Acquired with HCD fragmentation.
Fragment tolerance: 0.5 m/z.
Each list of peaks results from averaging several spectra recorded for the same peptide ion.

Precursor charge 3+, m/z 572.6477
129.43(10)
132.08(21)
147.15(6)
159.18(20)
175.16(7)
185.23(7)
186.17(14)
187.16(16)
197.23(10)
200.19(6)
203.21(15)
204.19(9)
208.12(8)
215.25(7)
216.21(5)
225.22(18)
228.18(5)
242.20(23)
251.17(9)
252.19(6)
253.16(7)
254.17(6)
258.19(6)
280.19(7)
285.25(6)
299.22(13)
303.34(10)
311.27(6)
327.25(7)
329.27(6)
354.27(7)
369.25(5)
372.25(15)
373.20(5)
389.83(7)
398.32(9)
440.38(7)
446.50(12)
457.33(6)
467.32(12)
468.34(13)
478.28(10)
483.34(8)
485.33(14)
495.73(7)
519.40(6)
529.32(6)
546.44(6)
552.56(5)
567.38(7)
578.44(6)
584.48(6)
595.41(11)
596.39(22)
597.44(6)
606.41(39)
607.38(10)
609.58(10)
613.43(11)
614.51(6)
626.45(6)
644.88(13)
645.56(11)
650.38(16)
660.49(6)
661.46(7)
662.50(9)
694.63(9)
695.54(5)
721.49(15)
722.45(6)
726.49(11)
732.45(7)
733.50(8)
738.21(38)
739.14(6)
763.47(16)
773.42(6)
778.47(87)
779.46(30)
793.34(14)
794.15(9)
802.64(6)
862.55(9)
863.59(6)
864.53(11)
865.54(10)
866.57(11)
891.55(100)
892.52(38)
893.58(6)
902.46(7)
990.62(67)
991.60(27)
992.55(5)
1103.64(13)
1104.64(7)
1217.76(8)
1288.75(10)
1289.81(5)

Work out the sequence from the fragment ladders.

The 3+ precursor at m/z 572.6477 corresponds to a neutral mass of 1714.921 Da.

In the y series, reading runs from the C-terminus and begins at water plus a proton (19.018):
y1 147.15: +128.13 = K/Q
y2 303.34: +156.19 = R
y4 519.40: +216.06 = a gap consistent with C + L/I, or D + T, or E + S
y5 606.41: +87.01 = S
y6 721.49: +115.08 = D
y7 778.47: +56.98 = G
y8 891.55: +113.08 = L/I
y9 990.62: +99.07 = V
y10 1103.64: +113.02 = L/I
y11 1217.76: +114.12 = N
y12 1288.75: +70.99 = A
Remaining mass between the last y ion and MH+: 427.18 = a gap (residues unknown)

b fragments, read from the N-terminus, starting with one proton (1.007):
b2 242.20: +241.19 = a gap consistent with K/Q + L/I
b3 329.27: +87.07 = S
b ion 613.43: +284.16 = a gap consistent with F + H, or H + M(+15.99), or K/Q + R
b ion 726.49: +113.06 = L/I

Given the precursor mass, the b ion at 329.27 and the y ion at 1288.75 break bonds that are 98.92 apart: V

Sequence with mass gaps: <241.19>SVANLVLGDS<216.06>R(K/Q). L = Leu or Ile.

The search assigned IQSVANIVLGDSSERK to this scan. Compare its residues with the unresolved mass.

241.19 = IQ (calculated 241.143)
216.06 = SE (calculated 216.075)
The peptide's calculated mass is 1714.921 Da.

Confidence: 99%
Identified fragments: 147.15: y1, 225.22: b2-NH3, 242.20: b2, 285.25: y2-H2O, 303.34: y2, 311.27: b3-H2O, 329.27: b3, 389.83: y7^2+, 446.50: y8^2+, 519.40: y4, 552.56: y10^2+, 595.41: b6-H2O, 596.39: b6-NH3, 597.44: b6-NH3 isotope, 606.41: y5, 607.38: y5 isotope, 609.58: y11^2+, 613.43: b6, 614.51: b6 isotope, 644.88: y12^2+, 694.63: y13^2+, 721.49: y6, 722.45: y6 isotope, 726.49: b7, 738.21: y14^2+, 778.47: y7, 779.46: y7 isotope, 891.55: y8, 892.52: y8 isotope, 990.62: y9, 991.60: y9 isotope, 1103.64: y10, 1104.64: y10 isotope, 1217.76: y11, 1288.75: y12, 1289.81: y12 isotope